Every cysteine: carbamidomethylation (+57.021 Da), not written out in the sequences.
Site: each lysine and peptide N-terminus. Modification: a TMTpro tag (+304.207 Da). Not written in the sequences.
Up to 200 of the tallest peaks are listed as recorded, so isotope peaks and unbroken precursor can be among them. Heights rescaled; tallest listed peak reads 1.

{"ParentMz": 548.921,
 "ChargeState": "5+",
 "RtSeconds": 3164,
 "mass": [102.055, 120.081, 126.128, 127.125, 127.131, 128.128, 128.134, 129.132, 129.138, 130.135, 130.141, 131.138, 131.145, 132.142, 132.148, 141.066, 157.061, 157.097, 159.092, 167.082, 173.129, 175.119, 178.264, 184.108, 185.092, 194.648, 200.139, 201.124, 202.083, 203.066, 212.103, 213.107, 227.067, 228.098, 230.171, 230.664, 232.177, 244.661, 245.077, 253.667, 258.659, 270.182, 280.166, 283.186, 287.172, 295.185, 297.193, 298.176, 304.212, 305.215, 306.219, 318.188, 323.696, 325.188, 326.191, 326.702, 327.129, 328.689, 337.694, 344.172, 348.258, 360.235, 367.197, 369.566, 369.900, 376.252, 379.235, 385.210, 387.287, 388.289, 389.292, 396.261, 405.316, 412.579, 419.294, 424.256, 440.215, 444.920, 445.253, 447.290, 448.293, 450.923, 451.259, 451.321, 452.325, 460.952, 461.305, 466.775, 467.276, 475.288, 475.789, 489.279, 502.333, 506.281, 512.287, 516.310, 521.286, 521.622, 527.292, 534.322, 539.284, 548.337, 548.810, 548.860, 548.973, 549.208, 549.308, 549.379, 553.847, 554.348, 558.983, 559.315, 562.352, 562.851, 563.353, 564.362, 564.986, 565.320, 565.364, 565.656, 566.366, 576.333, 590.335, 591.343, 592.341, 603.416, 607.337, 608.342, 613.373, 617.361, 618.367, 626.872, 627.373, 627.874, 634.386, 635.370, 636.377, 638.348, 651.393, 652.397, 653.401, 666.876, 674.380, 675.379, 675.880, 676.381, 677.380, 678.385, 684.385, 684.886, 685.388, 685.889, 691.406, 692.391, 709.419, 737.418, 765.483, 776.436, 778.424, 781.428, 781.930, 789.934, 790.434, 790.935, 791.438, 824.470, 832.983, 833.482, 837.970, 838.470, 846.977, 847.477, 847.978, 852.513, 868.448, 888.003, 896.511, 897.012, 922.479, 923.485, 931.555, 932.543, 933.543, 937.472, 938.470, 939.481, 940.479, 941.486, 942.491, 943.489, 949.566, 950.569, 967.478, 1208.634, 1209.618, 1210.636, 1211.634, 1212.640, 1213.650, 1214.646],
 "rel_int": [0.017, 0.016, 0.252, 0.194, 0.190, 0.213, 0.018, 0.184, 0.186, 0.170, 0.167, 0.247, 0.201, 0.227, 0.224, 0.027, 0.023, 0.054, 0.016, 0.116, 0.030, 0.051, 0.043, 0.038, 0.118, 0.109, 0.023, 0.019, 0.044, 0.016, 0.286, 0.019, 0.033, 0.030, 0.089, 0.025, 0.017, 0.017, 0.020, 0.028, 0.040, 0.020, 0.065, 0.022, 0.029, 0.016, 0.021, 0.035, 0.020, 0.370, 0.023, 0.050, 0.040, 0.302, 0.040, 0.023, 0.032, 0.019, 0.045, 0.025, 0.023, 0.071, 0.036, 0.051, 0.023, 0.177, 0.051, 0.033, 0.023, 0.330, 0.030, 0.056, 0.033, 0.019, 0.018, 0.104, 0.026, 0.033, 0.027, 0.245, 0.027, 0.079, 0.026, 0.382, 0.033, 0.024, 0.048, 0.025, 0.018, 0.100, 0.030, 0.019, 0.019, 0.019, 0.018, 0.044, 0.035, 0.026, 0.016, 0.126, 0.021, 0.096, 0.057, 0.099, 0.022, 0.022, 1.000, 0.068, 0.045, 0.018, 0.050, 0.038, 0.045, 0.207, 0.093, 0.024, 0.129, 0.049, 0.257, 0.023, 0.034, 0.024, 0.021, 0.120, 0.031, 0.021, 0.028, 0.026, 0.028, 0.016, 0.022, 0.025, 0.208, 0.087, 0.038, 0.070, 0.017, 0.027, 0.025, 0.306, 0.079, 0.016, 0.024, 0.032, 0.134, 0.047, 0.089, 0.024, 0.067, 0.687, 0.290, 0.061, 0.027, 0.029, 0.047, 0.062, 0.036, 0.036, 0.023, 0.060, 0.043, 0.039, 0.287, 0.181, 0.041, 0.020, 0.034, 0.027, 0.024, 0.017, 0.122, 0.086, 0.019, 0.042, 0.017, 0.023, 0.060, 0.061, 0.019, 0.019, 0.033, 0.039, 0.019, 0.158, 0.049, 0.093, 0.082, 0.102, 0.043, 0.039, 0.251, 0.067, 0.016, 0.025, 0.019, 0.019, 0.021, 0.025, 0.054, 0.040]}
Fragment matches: 684.89 = b8 2+; 451.32 = y1; 305.22 = tag ion; 652.40 = y3; 325.19 = int(PNL); 685.39 = b8 2+ 13C; 790.43 = b10 2+; 212.10 = int(PN); 565.36 = y2; 126.13 = reporter ion; 949.57 = y6; 131.14 = reporter ion; 447.29 = b2; 132.14 = reporter ion; 132.15 = reporter ion; 128.13 = reporter ion; 627.37 = b7 2+; 562.85 = b6 2+; 131.15 = reporter ion; 127.13 = reporter ion; 127.13 = reporter ion; 129.14 = reporter ion; 129.13 = reporter ion; 790.94 = b10 2+ 13C; 376.25 = b1; 130.14 = reporter ion; 130.14 = reporter ion; 675.88 = b8-H2O 2+; 534.32 = b3; 846.98 = b11 2+; 591.34 = b4; 185.09 = int(PS); 167.08 = int(PS-H2O); 424.26 = int(PNLV); 475.29 = y6 2+; 563.35 = a4; 677.38 = int(KED); 627.87 = b7 2+ 13C; 847.48 = b11 2+ 13C; 653.40 = y3 13C; 635.37 = y3-NH3; 950.57 = y6 13C; 280.17 = int(PSI-H2O); 897.01 = b12 2+ 13C; 685.89 = b8 2+ 13C2; 896.51 = b12 2+; 781.43 = b10-H2O 2+; 157.10 = int(PS-CO); 318.19 = y3-NH3 2+; 676.38 = b8-H2O 2+ 13C; 562.35 = int(KE); 553.85 = b6-H2O 2+; 516.31 = b3-H2O; 202.08 = int(SN); 781.93 = b10-H2O 2+ 13C; 852.51 = y5; 791.44 = b10 2+ 13C2; 326.19 = int(PNL) 13C; 932.54 = y6-NH3; 184.11 = int(PN-CO); 634.39 = y3-H2O; 765.48 = y4; 298.18 = int(PSI); 566.37 = y2 13C; 452.33 = y1 13C; 227.07 = int(ED-H2O); 385.21 = int(PSIS); 931.56 = y6-H2O; 327.13 = int(DPN); 592.34 = b4 13C; 475.79 = y6 2+ 13C; 173.13 = int(SI-CO); 692.39 = b5; 448.29 = b2 13C; 608.34 = int(PNLVPS); 440.22 = int(DPNL); 466.78 = y6-NH3 2+; 837.97 = b11-H2O 2+; 678.39 = int(KED) 13C; 674.38 = b5-H2O; 888.00 = b12-NH3 2+; 326.70 = y3 2+; 348.26 = a1; 306.22 = tag ion 13C; 778.42 = int(TKED); 618.37 = b7-H2O 2+; 283.19 = y2 2+; 245.08 = int(ED); 847.98 = b11 2+ 13C2; 213.11 = int(PN) 13C; 201.12 = int(SI); 933.54 = y6-NH3 13C; 467.28 = y6-NH3 2+ 13C; 128.13 = reporter ion; 554.35 = b6-H2O 2+ 13C; 419.29 = a2; 102.06 = imm. E; 636.38 = y3-NH3 13C; 838.47 = b11-H2O 2+ 13C
Candidate peptides:
  AASGTKEDPNLVPSISNK - near certain, 99%
Calculated mass: 2739.5588 Da; Bonds covered: 16 of 17; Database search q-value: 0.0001; Precursor neutral mass: 2739.569 Da; Order not shown by the fragments: P9-N10

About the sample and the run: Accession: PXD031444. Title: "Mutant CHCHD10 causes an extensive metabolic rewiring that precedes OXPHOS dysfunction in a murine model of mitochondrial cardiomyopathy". Species of origin: Mus musculus. Recorded for this sample: material: heart. The peptides come from proteins digested with trypsin. Fragment spectra were generated by HCD and measured on Orbitrap Fusion Lumos.